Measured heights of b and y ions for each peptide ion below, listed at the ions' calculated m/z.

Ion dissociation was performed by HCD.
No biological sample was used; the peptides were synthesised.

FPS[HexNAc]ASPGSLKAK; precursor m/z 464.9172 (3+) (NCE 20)
147.113 (7) "y1+"
218.150 (20) "y2+"
245.128 (67) "b2+"
350.721 (9) "y7++"
574.812 (52) "y10++"
603.382 (7) "y6+"
623.338 (45) "y11++"
700.435 (100) "y7+"
787.467 (60) "y8+"
858.504 (22) "y9+"

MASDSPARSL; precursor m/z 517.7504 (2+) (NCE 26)
132.102 (3) "y1+"
203.085 (45) "b2+"
219.134 (2) "y2+"
272.166 (2) "y5++"
290.117 (7) "b3+"
315.682 (3) "y6++"
375.235 (2) "y3+"
405.144 (8) "b4+"
416.712 (2) "y8++"
446.272 (2) "y4+"
452.230 (3) "y9++"
492.176 (6) "b5+"
543.325 (46) "y5+"
630.357 (35) "y6+"
745.384 (22) "y7+"
816.367 (2) "b8+"
832.416 (100) "y8+"
903.453 (34) "y9+"

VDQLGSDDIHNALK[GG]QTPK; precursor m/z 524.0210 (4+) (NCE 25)
147.113 (5) "y1+"
215.103 (27) "b2+"
244.166 (17) "y2+"
343.161 (33) "b3+"
345.213 (7) "y3+"
358.208 (5) "y5++"
414.751 (4) "y6++"
421.910 (5) "y10+++"
456.245 (12) "b4+"
473.272 (9) "y4+"
498.595 (6) "y12+++"
507.291 (3) "y8++"
513.267 (3) "b5+"
527.606 (16) "y13+++"
540.937 (15) "b14+++"
546.613 (36) "y14+++"
575.820 (12) "y9++"
584.308 (26) "y15+++"
600.299 (11) "b6+"
626.994 (11) "y16+++"
632.362 (16) "y10++"
633.291 (6) "b12++"
665.336 (17) "y17+++"
689.875 (11) "y11++"
715.410 (15) "y5+"
747.389 (28) "y12++"
790.905 (35) "y13++"
810.902 (8) "b14++"
819.416 (100) "y14++"
830.353 (3) "b8+"
875.958 (36) "y15++"

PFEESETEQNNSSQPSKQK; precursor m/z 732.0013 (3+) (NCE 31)
147.113 (23) "y1+"
245.128 (66) "b2+"
275.171 (31) "y2+"
374.171 (66) "b3+"
502.262 (13) "y9++"
503.214 (98) "b4+"
559.283 (12) "y10++"
587.351 (7) "y5+"
590.246 (38) "b5+"
623.313 (13) "y11++"
719.288 (85) "b6+"
738.358 (11) "y13++"
820.336 (79) "b7+"
846.395 (17) "y15++"
949.379 (98) "b8+"
975.438 (22) "y17++"
1003.517 (100) "y9+"
1048.972 (17) "y18++"
1077.437 (69) "b9+"
1117.560 (75) "y10+"
1191.480 (27) "b10+"
1245.618 (10) "y11+"
1374.661 (8) "y12+"